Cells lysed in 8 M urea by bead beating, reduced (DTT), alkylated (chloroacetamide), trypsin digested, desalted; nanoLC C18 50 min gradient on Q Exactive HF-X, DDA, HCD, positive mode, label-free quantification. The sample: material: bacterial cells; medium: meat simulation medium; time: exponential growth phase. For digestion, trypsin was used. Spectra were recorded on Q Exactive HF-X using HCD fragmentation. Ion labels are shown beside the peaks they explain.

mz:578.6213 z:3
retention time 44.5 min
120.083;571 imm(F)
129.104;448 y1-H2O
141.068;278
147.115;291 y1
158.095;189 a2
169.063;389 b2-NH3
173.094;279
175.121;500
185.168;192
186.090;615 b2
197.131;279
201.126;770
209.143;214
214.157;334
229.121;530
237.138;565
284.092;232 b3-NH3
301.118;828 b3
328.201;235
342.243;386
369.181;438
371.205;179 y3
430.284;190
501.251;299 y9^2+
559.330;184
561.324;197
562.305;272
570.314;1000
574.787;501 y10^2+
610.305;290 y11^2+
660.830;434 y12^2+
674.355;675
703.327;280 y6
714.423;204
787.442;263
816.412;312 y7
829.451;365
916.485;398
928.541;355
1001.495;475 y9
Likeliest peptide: ANDLTAFGQLM(+15.99)NASHK
Est. probability: 0.99
Modified residues: oxidation on M11
Molecular formula: C73H116N22O25S
Mass error: +12.6 ppm
Matched intensity: 41%
Cleavages seen: 10 of 15
Measured neutral mass: 1732.842 Da